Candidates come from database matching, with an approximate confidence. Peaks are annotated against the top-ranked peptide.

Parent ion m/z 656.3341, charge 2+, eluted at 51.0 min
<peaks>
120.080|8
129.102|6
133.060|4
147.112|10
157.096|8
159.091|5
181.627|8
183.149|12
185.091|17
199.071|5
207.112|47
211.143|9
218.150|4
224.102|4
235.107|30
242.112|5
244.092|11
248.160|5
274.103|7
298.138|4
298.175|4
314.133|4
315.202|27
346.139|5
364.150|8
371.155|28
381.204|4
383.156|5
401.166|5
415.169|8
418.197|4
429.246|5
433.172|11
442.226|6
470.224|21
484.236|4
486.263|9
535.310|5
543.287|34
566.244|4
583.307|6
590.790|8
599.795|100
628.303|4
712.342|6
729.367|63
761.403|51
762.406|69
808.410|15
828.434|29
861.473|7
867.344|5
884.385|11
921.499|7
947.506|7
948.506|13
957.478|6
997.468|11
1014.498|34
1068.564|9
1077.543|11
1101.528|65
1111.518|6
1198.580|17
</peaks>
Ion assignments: y1 +K at 147.112 | y2 +A at 218.150 | y3 +P at 315.202 | y4 +N at 429.246 | y5 +G at 486.263 | y6 +G at 543.287 | y7 +W at 729.367 | y8 +V at 828.434 | y9 +E at 957.478 | y10 +G at 1014.498 | y11 +S at 1101.528 | y12 +P at 1198.580 | y12++ at 599.795 | b2 +IP at 211.143 | b3 +S at 298.175 | b5 +GE at 484.236 | b6 +V at 583.307 | b10 at 997.468 | y1-H2O at 129.102 | y7-NH3 at 712.342 | y12-H2O++ at 590.790 | a2 at 183.149 | int(PS-CO) at 157.096 | int(PS) at 185.091 | int(PSG-H2O) at 224.102 | int(PSG) at 242.112 | int(SGE) at 274.103 | int(PSGE) at 371.155 | int(WGGN) at 415.169 | int(PSGEV) at 470.224 | imm W at 159.091
Proposed sequence: IPSGEVWGGNPAK - 99%
Monoisotopic mass: 1310.6619 Da; Precursor mass error: -6.3 ppm; Bond coverage: 12 of 12

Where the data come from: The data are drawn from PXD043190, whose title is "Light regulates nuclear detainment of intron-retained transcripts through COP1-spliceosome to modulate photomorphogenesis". The sample was taken from Arabidopsis thaliana. Experimental condition: genotype: DCS3 overexpression (HA tag); treatment: immunoprecipitation bait DCS3 (HA tag). For digestion, trypsin was used. The instrument in this experiment was Orbitrap Fusion; ions were fragmented by HCD.